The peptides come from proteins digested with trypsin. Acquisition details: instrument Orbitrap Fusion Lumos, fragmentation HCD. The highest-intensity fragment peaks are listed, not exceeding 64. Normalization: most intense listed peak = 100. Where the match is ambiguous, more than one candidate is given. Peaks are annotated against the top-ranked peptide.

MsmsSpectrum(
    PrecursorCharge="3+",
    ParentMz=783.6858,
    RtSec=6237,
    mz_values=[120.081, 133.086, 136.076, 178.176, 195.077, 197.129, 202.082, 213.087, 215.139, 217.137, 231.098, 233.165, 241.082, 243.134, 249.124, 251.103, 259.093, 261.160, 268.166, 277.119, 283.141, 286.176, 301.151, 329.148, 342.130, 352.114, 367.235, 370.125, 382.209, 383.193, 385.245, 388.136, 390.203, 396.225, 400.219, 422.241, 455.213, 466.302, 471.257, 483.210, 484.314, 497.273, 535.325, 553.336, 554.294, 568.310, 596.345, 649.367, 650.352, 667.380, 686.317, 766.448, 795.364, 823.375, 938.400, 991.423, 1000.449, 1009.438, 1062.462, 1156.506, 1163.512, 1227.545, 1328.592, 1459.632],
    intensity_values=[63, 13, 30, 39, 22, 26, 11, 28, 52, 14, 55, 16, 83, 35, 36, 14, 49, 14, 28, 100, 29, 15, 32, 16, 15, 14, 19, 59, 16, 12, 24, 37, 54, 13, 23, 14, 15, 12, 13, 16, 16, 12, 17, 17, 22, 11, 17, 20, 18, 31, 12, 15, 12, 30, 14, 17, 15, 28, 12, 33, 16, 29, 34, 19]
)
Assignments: {"329.148": "y2 +YF", "686.317": "y5 +NKD", "823.375": "y6 +H", "938.400": "y7 +D", "1009.438": "y8 +A", "1156.506": "y9 +F", "1227.545": "y10 +A", "1328.592": "y11 +T", "1459.632": "y12 +M", "259.093": "b2 +EE", "388.136": "b3 +E", "991.423": "y8-H2O", "241.082": "b2-H2O", "370.125": "b3-H2O", "483.210": "b4-H2O", "231.098": "a2", "390.203": "EIF internal", "120.081": "imm F", "136.076": "imm Y"}
First choice: EEEIFELMTAFADHNKDYF 0.99
Mods: none; Formula: C107H149N23O35S; Error: +2.1 ppm; Share of listed intensity explained: 41%; Neutral mass: 2348.036 Da; Peptide ends: one end was not made by the enzyme